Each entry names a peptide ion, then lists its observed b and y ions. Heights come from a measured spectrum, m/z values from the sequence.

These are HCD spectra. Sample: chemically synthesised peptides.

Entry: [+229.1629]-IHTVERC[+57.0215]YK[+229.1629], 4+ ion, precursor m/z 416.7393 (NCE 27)
240.660	420	b(2)(2+)
291.184	210	b(3)(2+)
343.254	420	b(1)
376.276	519	y(1)
395.548	50	y(7)(3+)
405.240	150	b(5)(2+)
428.239	100	y(4)(2+)
430.227	260	b(8)(3+)
441.234	70	y(8)(3+)
480.313	390	b(2)
492.760	979	y(5)(2+)
539.339	90	y(2)
542.295	989	y(6)(2+)
581.361	40	b(3)
592.818	999	y(7)(2+)
699.370	40	y(3)

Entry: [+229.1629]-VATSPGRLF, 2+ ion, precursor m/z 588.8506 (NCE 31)
279.170	10	y(2)
329.239	30	b(1)
400.276	10	b(2)
449.769	80	b(7)(2+)
501.323	10	b(3)
506.311	20	b(8)(2+)
588.355	150	b(4)
589.346	999	y(5)
676.378	10	y(6)
777.425	20	y(7)
848.462	90	y(8)

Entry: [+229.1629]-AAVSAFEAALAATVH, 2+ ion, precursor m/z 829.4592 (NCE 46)
156.077	999	y(1)
255.145	120	y(2)
301.207	220	b(1)
356.193	20	y(3)
372.244	380	b(2)
427.230	20	y(4)
471.313	320	b(3)
558.345	360	b(4)
629.382	859	b(5)
776.450	370	b(6)
905.493	310	b(7)
976.530	210	b(8)
1047.567	130	b(9)
1160.651	20	b(10)

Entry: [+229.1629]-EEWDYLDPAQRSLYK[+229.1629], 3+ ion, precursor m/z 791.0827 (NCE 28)
596.356	999	y(8)(2+)
789.362	36	b(4)
791.943	73	y(11)(2+)
1180.536	127	b(7)

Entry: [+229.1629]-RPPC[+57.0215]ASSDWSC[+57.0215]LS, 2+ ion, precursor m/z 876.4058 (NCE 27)
379.165	70	y(3)
386.271	420	b(1)
466.197	30	y(4)
493.258	30	b(7)(2+)
550.771	929	b(8)(2+)
643.811	130	b(9)(2+)
652.276	120	y(5)
687.327	170	b(10)(2+)
767.342	999	b(11)(2+)
823.884	989	b(12)(2+)
898.477	40	b(6)
985.509	30	b(7)
1100.536	290	b(8)
1286.615	90	b(9)
1366.540	190	y(12)
1373.647	70	b(10)
1533.678	20	b(11)

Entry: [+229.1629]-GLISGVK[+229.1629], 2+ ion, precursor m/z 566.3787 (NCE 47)
287.192	949	b(1)
376.276	629	y(1)
400.276	999	b(2)
475.344	90	y(2)
513.360	300	b(3)
532.366	180	y(3)
600.392	180	b(4)
619.398	310	y(4)
657.413	230	b(5)
732.482	70	y(5)
756.482	40	b(6)
845.566	30	y(6)

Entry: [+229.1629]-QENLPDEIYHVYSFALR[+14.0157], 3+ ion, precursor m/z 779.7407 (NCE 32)
189.135	190	y(1)
302.219	10	y(2)
358.229	50	b(1)
373.256	30	y(3)
487.271	60	b(2)
503.777	390	y(8)(2+)
520.324	70	y(4)
585.309	210	y(9)(2+)
601.314	180	b(3)
607.356	200	y(5)
641.851	50	y(10)(2+)
706.372	100	y(11)(2+)
714.398	699	b(4)
734.867	420	b(10)(2+)
770.420	999	y(6)
784.401	240	b(11)(2+)
812.412	50	y(13)(2+)
865.933	60	b(12)(2+)
869.488	599	y(7)
909.449	30	b(13)(2+)
926.478	210	b(6)
990.497	20	y(16)(2+)
1006.547	400	y(8)
1018.502	60	b(15)(2+)
1055.521	470	b(7)
1075.044	30	b(16)(2+)
1168.605	300	b(8)
1169.610	380	y(9)
1282.694	30	y(10)
1331.668	370	b(9)
1623.817	30	y(13)

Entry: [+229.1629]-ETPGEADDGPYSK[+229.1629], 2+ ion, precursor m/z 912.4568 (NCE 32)
359.213	420	b(1)
376.276	160	y(1)
460.260	549	b(2)
463.308	170	y(2)
614.335	30	b(4)
626.371	10	y(3)
682.830	100	y(11)(2+)
723.424	120	y(4)
733.354	50	y(12)(2+)
743.377	150	b(5)
780.445	999	y(5)
814.414	60	b(6)
895.472	270	y(6)
929.441	230	b(7)
1010.499	80	y(7)
1044.468	599	b(8)
1081.536	120	y(8)
1101.490	60	b(9)
1210.579	30	y(9)
1267.600	50	y(10)
1361.606	30	b(11)
1364.653	300	y(11)
1448.638	30	b(12)
1465.701	80	y(12)

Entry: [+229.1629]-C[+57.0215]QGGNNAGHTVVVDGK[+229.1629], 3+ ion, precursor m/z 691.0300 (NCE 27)
433.297	571	y(2)
542.322	143	y(8)(2+)
548.324	428	y(3)
563.256	714	b(9)(2+)
613.780	999	b(10)(2+)
647.393	714	y(4)
663.315	856	b(11)(2+)
712.849	999	b(12)(2+)
746.461	714	y(5)
762.383	285	b(13)(2+)
819.896	285	b(14)(2+)
845.529	285	y(6)
946.577	143	y(7)

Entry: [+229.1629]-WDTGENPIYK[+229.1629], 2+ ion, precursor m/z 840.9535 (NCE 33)
376.276	759	y(1)
416.250	390	b(1)
531.276	999	b(2)
539.339	709	y(2)
632.324	190	b(3)
633.332	30	y(9)(2+)
652.423	70	y(3)
689.346	140	b(4)
749.476	869	y(4)
818.388	470	b(5)
863.519	320	y(5)
932.431	669	b(6)
992.561	50	y(6)
1029.484	90	b(7)
1049.583	140	y(7)
1142.568	160	b(8)
1150.631	260	y(8)
1265.657	120	y(9)
1305.631	80	b(9)

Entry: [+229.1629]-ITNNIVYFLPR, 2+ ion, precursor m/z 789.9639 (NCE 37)
175.119	300	y(1)
272.172	619	y(2)
343.254	869	b(1)
385.256	200	y(3)
444.302	220	b(2)
511.295	30	y(8)(2+)
532.324	150	y(4)
558.345	240	b(3)
672.388	969	b(4)
695.388	230	y(5)
785.472	869	b(5)
794.456	290	y(6)
884.540	979	b(6)
907.540	170	y(7)
1021.583	180	y(8)
1047.604	589	b(7)
1135.626	290	y(9)
1194.672	350	b(8)
1236.674	999	y(10)
1307.756	110	b(9)